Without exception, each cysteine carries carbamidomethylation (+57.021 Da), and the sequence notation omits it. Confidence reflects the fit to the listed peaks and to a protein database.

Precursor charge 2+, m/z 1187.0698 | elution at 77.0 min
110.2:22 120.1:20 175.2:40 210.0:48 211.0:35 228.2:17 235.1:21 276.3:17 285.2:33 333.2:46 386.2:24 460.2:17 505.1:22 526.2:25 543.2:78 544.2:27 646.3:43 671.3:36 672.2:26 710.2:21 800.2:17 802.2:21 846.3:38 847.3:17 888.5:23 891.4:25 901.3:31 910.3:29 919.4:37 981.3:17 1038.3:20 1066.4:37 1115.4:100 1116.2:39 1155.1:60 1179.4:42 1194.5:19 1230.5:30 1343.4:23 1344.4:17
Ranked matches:
1. SFIADFTHFKPGDTVPQM[+15.9949]YR 90%
Error: -0.4 ppm; Bond coverage: 8 of 19; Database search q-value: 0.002; Observed mass: 2372.125 Da; Order not fixed by the main ion series: S1-F2, I3-H8, G12-D13, T14-V15, P16-Y19
Marked peaks:
110.2 22 imm H
120.1 20 imm F
175.2 40 y1
210.0 48 n/a
211.0 35 n/a
228.2 17 n/a
235.1 21 b2
276.3 17 n/a
285.2 33 n/a
333.2 46 n/a
386.2 24 n/a
460.2 17 n/a
505.1 22 n/a
526.2 25 n/a
543.2 78 n/a
544.2 27 n/a
646.3 43 b11++
671.3 36 n/a
672.2 26 n/a
710.2 21 y5
800.2 17 n/a
802.2 21 n/a
846.3 38 n/a
847.3 17 n/a
888.5 23 n/a
891.4 25 a8
901.3 31 b8-H2O
910.3 29 y7
919.4 37 b8
981.3 17 n/a
1038.3 20 a9
1066.4 37 b9
1115.4 100 n/a
1116.2 39 n/a
1155.1 60 n/a
1179.4 42 y10
1194.5 19 b10
1230.5 30 n/a
1343.4 23 n/a
1344.4 17 n/a

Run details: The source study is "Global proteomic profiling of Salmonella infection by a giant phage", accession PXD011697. Sample origin: Salmonella phage SPN3US. The sample: material: cells; medium: M9CA medium with glucose. Protein digestion was performed with trypsin. Instrument for these spectra: Orbitrap Fusion Lumos. Expect fragment mass errors of up to 0.5 m/z.